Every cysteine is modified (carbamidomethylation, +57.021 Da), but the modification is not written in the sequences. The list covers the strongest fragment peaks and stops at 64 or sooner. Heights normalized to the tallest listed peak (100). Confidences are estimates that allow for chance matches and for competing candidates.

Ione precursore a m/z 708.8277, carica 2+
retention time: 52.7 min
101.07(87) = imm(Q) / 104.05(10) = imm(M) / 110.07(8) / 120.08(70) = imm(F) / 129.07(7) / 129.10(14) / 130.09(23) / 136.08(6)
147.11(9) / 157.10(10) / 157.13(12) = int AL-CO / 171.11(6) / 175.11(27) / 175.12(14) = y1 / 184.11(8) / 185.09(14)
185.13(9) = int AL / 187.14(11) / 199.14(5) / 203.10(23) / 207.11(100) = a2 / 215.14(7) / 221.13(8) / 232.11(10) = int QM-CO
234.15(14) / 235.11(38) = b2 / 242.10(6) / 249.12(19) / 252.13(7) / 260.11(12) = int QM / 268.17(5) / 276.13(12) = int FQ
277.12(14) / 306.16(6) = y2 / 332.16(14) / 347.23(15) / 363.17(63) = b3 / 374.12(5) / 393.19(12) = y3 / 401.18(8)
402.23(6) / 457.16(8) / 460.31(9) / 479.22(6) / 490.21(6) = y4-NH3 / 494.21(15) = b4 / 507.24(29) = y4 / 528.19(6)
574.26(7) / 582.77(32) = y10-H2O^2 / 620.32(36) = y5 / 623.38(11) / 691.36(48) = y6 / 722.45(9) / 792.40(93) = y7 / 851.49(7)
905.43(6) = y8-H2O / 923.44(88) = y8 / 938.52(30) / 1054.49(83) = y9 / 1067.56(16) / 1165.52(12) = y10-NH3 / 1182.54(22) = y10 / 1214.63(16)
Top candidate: SFQMMTALNSMR
Reliability: secure, 99%
Molecular formula: C58H97N17O18S3
Precursor mass error: +3.4 ppm
Bonds covered: 10 of 11
Protein match: Octaprenyl diphosphate synthase (ispB, A0A6L9JTE2)
Residues: 119-130
Measured neutral mass: 1415.641 Da

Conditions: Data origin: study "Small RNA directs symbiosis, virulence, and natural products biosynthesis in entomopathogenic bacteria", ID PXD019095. The sample analysed here came from Photorhabdus laumondii. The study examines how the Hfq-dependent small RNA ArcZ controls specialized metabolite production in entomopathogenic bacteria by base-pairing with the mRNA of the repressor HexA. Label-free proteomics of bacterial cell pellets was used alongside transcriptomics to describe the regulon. Digestion: trypsin. Instrument: Q Exactive.